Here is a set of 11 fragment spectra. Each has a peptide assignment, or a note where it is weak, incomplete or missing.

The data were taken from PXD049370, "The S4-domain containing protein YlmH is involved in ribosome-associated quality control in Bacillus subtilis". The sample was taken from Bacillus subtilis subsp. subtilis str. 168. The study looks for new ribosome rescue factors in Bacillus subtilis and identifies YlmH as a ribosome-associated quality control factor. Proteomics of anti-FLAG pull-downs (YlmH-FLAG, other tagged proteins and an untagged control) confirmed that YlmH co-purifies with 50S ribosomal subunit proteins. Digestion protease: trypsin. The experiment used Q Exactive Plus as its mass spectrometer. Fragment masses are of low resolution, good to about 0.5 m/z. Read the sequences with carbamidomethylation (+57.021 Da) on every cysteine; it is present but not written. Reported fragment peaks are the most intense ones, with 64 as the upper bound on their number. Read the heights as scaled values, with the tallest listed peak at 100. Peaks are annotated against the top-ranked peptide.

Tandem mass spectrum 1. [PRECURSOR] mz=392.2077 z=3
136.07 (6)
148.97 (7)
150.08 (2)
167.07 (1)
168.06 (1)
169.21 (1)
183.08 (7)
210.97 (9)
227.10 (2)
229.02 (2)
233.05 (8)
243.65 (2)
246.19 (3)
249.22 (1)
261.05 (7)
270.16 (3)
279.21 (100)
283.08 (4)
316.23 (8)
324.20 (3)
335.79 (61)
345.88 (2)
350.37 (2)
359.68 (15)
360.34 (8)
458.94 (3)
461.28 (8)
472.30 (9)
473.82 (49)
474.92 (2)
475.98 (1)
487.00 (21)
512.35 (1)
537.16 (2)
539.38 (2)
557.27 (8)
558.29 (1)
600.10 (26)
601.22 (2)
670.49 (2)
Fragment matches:
136.07,immonium Y
210.97,b2-H2O
229.02,b2
243.65,y4++
270.16,y5-H2O++
279.21,y5++
335.79,y6++
473.82,y8++
557.27,y5
558.29,y5 M+1
Suggested sequence: EVYLLADHSK
Confidence: 90%
Alternative assignments: -
Monoisotopic mass: 1173.6030 Da
Protein: HTH-type transcriptional regulator IolR (iolR, P46337)
Protein's organism: Bacillus subtilis

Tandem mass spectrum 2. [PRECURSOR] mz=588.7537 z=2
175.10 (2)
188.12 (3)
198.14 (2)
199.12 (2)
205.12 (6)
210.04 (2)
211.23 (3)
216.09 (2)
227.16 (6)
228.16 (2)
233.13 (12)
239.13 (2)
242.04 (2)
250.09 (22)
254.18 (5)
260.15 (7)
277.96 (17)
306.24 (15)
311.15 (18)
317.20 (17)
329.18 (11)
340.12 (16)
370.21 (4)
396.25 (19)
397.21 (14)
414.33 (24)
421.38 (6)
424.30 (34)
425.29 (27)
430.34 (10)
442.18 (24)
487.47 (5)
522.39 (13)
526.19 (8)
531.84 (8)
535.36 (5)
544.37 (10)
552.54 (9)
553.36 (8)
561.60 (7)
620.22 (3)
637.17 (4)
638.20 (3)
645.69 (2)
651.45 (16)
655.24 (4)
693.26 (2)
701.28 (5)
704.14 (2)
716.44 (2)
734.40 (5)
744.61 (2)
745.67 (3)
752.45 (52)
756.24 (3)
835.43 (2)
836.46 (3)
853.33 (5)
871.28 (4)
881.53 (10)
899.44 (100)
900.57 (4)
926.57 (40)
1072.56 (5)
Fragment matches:
250.09,a2
260.15,b2-H2O
277.96,b2
306.24,y2
317.20,y5-H2O++
421.38,y3
522.39,y4
526.19,b4
531.84,y8++
651.45,y5
655.24,b5
734.40,y6-H2O
752.45,y6
756.24,b6
853.33,b7-H2O
871.28,b7
881.53,y7-H2O
899.44,y7
900.57,y7 M+1
Suggested sequence: NYFTETDMR
Confidence: 99%
Alternative assignments: -
Monoisotopic mass: 1175.4917 Da
Protein: SPbeta prophage-derived uncharacterized protein YopQ (yopQ, O34448)
Protein's organism: Bacillus subtilis

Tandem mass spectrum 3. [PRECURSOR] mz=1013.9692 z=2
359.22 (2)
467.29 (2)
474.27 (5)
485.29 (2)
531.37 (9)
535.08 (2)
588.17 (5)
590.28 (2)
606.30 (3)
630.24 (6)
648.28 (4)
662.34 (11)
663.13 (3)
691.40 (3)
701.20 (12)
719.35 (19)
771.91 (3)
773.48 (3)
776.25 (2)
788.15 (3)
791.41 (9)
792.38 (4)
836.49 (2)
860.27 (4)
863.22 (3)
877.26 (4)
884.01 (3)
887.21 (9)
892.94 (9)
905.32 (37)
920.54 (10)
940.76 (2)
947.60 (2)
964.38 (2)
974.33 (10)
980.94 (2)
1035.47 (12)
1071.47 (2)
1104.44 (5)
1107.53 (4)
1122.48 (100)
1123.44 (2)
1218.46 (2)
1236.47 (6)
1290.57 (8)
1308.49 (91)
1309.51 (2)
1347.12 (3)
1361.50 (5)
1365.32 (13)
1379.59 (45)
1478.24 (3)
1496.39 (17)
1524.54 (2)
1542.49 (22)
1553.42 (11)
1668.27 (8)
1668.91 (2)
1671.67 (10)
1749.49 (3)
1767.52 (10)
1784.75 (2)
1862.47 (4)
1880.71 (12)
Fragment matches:
359.22,y3
467.29,b4-H2O
474.27,y4
485.29,b4
531.37,y5
630.24,b5-H2O
648.28,b5
662.34,y6
691.40,a6
701.20,b6-H2O
719.35,b6
771.91,y13++
773.48,y7-H2O
791.41,y7
792.38,y7 M+1
877.26,a7
884.01,y15-H2O++
887.21,b7-H2O
892.94,y15++
905.32,b7
920.54,y8
974.33,b8-H2O
1035.47,y9
1104.44,y10-H2O
1107.53,b9
1122.48,y10
1123.44,y10 M+1
1218.46,b10-H2O
1236.47,b10
1290.57,y11-H2O
1308.49,y11
1309.51,y11 M+1
1361.50,y12-H2O
1365.32,b11
1379.59,y12
1496.39,b12
1524.54,y13-H2O
1542.49,y13
1553.42,b13
1671.67,y14
1749.49,b15-H2O
1767.52,b15
1784.75,y15
1880.71,b16
Suggested sequence: EIIEYAWSDEEMGDVLK
Confidence: 99%
Alternative assignments: -
Monoisotopic mass: 2025.9241 Da
Protein: DNA topoisomerase 4 subunit B (parE, Q59192)
Protein's organism: Bacillus subtilis

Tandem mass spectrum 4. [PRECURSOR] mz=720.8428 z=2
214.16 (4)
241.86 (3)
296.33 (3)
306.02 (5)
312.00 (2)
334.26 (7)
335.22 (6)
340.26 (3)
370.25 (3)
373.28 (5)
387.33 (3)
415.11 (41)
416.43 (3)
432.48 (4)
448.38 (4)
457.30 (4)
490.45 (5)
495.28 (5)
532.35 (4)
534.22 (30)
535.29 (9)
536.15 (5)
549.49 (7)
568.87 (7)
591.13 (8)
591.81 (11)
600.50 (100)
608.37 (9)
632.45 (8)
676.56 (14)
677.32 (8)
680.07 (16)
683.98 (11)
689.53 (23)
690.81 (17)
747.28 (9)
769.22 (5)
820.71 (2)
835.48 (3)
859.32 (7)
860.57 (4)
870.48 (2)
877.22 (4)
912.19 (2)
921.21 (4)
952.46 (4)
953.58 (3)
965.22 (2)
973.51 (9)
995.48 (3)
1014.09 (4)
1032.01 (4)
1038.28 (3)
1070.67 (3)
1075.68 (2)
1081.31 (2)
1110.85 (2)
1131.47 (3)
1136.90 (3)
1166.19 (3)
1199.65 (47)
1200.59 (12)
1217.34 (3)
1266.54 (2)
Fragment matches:
214.16,a2
448.38,y4
600.50,y10++
859.32,y7
973.51,y8
1199.65,y10
1200.59,y10 M+1
1266.54,b11
Suggested sequence: QIPENYTM(ox)TATR
Confidence: 85%
Alternative assignments: -
Monoisotopic mass: 1439.6715 Da
Protein: Probable tRNA sulfurtransferase (thiI, O34595)
Protein's organism: Bacillus subtilis

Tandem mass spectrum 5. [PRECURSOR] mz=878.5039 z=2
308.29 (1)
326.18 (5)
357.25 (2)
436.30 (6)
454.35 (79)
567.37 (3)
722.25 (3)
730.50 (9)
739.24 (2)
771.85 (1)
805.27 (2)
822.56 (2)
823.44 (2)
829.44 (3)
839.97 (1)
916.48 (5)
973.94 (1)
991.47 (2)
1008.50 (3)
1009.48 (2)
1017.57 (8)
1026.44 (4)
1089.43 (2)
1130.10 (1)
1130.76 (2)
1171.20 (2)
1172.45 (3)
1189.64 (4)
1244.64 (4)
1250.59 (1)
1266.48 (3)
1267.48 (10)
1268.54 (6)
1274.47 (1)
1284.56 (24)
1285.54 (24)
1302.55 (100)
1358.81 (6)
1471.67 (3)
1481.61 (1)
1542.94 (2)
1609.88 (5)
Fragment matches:
357.25,y3
436.30,y4-H2O
454.35,y4
567.37,y5
722.25,b7-NH3
730.50,y6
823.44,b8-NH3
829.44,y7
916.48,y8
1008.50,b10-H2O
1017.57,y9
1026.44,b10
1172.45,b11-NH3
1189.64,b11
1244.64,y11
1284.56,b12-H2O
1285.54,b12-H2O M+1
1302.55,b12
1358.81,y12
1471.67,y13
1609.88,b15
Suggested sequence: NVALNNLTSVYIPPIK
Confidence: 99%
Alternative assignments: -
Monoisotopic mass: 1754.9931 Da
Protein: Uncharacterized protein YabN (yabN, P37556)
Protein's organism: Bacillus subtilis

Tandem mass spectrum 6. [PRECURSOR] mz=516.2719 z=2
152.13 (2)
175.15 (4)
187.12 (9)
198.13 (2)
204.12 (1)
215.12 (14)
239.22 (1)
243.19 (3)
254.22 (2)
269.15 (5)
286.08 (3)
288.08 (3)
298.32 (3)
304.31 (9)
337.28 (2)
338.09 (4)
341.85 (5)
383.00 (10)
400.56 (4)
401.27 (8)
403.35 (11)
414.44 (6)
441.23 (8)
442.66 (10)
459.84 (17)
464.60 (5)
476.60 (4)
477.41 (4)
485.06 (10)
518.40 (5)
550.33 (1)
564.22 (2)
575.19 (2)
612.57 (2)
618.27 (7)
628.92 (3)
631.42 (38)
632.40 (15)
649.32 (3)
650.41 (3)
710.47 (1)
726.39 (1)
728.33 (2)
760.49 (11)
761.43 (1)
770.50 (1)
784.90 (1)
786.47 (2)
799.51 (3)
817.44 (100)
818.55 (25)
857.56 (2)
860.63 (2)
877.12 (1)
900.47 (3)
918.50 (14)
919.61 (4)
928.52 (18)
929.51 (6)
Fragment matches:
175.15,y1
187.12,a2
215.12,b2
304.31,y2
401.27,b4
403.35,y3
459.84,y8++
518.40,y4
631.42,y5
632.40,y5 M+1
710.47,b7-H2O
760.49,y6
761.43,y6 M+1
799.51,y7-H2O
817.44,y7
818.55,y7 M+1
857.56,b8
900.47,y8-H2O
918.50,y8
919.61,y8 M+1
Suggested sequence: LTGELDVER
Confidence: 99%
Alternative assignments: -
Monoisotopic mass: 1030.5295 Da
Protein: Surfactin synthase subunit 1 (srfAA, P27206)
Protein's organism: Bacillus subtilis

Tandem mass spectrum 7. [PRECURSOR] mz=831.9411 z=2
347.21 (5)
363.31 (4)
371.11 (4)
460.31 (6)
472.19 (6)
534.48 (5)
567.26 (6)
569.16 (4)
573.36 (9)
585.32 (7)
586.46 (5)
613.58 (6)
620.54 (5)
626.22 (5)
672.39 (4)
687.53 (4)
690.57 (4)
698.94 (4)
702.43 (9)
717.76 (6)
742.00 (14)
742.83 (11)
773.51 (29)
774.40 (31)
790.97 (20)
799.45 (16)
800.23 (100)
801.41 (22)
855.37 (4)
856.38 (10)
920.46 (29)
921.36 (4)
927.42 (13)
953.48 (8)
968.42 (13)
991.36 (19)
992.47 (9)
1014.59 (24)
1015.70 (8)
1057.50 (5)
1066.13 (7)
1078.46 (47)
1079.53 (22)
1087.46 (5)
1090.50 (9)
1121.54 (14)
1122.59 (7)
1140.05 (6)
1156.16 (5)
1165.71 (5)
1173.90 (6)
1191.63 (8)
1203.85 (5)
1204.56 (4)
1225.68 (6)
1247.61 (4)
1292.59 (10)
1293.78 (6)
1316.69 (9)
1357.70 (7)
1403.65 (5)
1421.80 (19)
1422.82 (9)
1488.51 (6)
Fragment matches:
347.21,y3
371.11,b3
460.31,y4
472.19,b4
567.26,b5-H2O
573.36,y5
585.32,b5
672.39,b6
702.43,y6
773.51,y7
920.46,y8
921.36,y8 M+1
991.36,y9
992.47,y9 M+1
1078.46,y10
1079.53,y10 M+1
1090.50,b10
1191.63,y11
1292.59,y12
1293.78,y12 M+1
1316.69,b12
1403.65,y13-H2O
1421.80,y13
1422.82,y13 M+1
Suggested sequence: LKETLSAM(ox)AEILGDR
Confidence: 99%
Alternative assignments: -
Monoisotopic mass: 1661.8658 Da
Protein: Ribosomal RNA small subunit methyltransferase I (rsmI, P37544)
Protein's organism: Bacillus subtilis

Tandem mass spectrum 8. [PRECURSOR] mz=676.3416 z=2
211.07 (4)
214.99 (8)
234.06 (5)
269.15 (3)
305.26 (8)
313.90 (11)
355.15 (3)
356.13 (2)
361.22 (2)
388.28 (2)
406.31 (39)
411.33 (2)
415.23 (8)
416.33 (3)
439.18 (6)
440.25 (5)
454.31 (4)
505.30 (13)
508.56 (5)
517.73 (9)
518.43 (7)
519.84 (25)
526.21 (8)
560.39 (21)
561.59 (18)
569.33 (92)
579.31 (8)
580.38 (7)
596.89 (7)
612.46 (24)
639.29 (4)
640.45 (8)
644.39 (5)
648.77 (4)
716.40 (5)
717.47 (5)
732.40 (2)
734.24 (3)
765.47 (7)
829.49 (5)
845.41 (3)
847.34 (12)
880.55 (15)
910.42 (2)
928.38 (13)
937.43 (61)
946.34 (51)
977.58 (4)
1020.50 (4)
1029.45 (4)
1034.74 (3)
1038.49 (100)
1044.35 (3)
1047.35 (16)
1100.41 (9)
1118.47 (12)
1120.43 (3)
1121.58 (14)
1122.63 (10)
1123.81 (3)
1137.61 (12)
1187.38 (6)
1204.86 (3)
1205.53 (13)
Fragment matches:
214.99,b2
234.06,y2
305.26,y3
313.90,b3
388.28,y4-H2O
406.31,y4
415.23,b4
416.33,b4 M+1
454.31,b5-H2O
505.30,y5
519.84,y10++
560.39,y11-H2O++
569.33,y11++
716.40,b7-H2O
734.24,b7
765.47,y7
847.34,b8
880.55,y8
928.38,b9-H2O
937.43,y9
946.34,b9
1020.50,y10-H2O
1029.45,b10-H2O
1038.49,y10
1047.35,b10
1100.41,b11-H2O
1118.47,b11
1120.43,y11-NH3
1137.61,y11
1187.38,b12-H2O
1205.53,b12
Suggested sequence: DVVTGDM(ox)IVTASK
Confidence: 99%
Alternative assignments: -
Monoisotopic mass: 1350.6701 Da
Protein: Methyl-accepting chemotaxis protein McpC (mcpC, P54576)
Protein's organism: Bacillus subtilis

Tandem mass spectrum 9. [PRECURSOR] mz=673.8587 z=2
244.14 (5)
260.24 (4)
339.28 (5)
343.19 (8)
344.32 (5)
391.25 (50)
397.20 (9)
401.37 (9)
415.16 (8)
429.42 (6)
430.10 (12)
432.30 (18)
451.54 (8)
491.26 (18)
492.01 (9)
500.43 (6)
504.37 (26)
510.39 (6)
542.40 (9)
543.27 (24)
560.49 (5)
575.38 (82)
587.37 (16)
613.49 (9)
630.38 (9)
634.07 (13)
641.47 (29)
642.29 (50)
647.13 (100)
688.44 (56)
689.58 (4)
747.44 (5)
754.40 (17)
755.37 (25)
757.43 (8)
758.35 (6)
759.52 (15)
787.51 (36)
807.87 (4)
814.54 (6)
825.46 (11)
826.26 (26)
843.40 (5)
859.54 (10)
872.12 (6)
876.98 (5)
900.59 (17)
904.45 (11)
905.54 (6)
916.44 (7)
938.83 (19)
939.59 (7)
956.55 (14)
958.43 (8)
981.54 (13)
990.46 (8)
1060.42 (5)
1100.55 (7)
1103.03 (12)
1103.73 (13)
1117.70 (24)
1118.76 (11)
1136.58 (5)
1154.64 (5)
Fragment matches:
391.25,y3
430.10,b4-NH3
504.37,y4
542.40,b5-H2O
543.27,b5-NH3
575.38,y5
642.29,b6-NH3
688.44,y6
689.58,y6 M+1
754.40,b7-H2O
755.37,b7-NH3
787.51,y7
825.46,b8-H2O
843.40,b8
900.59,y8
956.55,b9
1100.55,y10-NH3
1117.70,y10
1118.76,y10 M+1
1154.64,b11-H2O
Suggested sequence: QTGCLVIAISER
Confidence: 99%
Alternative assignments: -
Monoisotopic mass: 1345.7024 Da
Protein: DNA integrity scanning protein DisA (disA, P37573)
Protein's organism: Bacillus subtilis

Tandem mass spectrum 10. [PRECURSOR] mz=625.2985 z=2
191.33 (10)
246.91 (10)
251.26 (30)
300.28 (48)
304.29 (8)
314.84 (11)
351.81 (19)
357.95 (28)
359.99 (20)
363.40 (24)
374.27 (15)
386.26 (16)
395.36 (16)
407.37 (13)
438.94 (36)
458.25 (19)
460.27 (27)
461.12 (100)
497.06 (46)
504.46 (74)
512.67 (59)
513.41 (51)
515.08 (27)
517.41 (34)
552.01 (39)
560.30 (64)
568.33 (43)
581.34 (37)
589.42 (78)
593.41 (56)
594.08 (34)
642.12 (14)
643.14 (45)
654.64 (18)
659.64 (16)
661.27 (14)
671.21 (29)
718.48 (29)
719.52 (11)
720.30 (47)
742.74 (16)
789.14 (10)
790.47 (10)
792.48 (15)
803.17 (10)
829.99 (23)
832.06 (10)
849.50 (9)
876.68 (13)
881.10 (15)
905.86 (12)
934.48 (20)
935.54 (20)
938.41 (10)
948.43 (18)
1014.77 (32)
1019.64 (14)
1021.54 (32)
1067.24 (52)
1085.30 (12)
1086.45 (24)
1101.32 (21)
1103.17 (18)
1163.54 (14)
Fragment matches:
374.27,y3
461.12,y4
513.41,y9++
560.30,b5
589.42,y5
661.27,b6
1086.45,b10-NH3
Suggested sequence: (pyro)-QLM(ox)GMTQSNLK
Confidence: 70%
Alternative assignments: (pyro)-QLMGM(ox)TQSNLK - 25%
Localization is not certain.
Protein: Replicative helicase loading/DNA remodeling protein DnaB (dnaB, P07908)
Protein's organism: Bacillus subtilis

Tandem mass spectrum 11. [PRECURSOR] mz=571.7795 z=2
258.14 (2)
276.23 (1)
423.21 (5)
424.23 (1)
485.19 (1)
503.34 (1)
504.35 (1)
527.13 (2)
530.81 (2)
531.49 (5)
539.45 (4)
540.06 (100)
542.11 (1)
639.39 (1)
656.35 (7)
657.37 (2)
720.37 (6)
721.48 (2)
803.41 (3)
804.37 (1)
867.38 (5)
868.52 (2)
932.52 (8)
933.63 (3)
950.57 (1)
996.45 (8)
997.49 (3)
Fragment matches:
423.21,y3
424.23,y3 M+1
720.37,b6
721.48,b6 M+1
867.38,b7
868.52,b7 M+1
996.45,b8
997.49,b8 M+1
Suggested sequence: RM(ox)SLSEFEK
Confidence: 90%
Alternative assignments: -
Monoisotopic mass: 1141.5438 Da
Protein: DNA topoisomerase 4 subunit A (parC, Q45066)
Protein's organism: Bacillus subtilis